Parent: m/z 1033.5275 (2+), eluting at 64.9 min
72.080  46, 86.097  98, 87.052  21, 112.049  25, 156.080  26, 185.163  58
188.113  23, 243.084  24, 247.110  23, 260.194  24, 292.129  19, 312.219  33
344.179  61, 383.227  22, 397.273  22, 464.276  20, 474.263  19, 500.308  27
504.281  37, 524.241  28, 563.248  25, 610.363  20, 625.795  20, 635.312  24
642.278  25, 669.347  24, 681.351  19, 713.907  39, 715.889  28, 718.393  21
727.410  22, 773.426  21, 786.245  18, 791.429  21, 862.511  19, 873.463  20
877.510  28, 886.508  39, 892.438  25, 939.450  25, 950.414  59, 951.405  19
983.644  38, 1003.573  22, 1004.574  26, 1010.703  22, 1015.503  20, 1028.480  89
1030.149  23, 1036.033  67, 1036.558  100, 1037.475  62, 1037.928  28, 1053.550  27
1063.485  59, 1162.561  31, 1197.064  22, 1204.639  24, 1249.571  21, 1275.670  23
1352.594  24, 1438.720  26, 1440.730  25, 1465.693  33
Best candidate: VLSTVQYLVLDEADEMLK, probability 90%
Bond coverage: 8 of 17; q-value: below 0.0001; Protein: ATP-dependent RNA helicase DeaD (deaD, Q88LR1); Protein positions: 146-163; Measured neutral mass: 2065.040 Da; Order not shown by the fragments: V1-V5, D11-A13, D14-M16, L17-K18
Peak annotations: 72.08 [Imm-V], 86.10 [Imm-L/I], 185.16 [a(2)+], 260.19 [y(2)+], 383.23 [b(4)-H2O+], 500.31 [b(5)+], 504.28 [internal VQYL], 610.36 [b(6)-H2O+], 635.31 [y(5)+], 773.43 [b(7)-H2O+], 791.43 [b(7)+], 886.51 [b(8)-H2O+], 950.41 [y(8)+], 1003.57 [b(9)+], 1004.57 [b(9)+ isotope], 1063.49 [y(9)+], 1162.56 [y(10)+], 1275.67 [y(11)+], 1438.72 [y(12)+]

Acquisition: The sample under study is from Pseudomonas putida KT2440. Recorded for this sample: strain: KT2440; material: cell pellet; time: 10 hours. Proteins were digested with trypsin. Acquisition instrument: 6550 iFunnel Q-TOF LC/MS.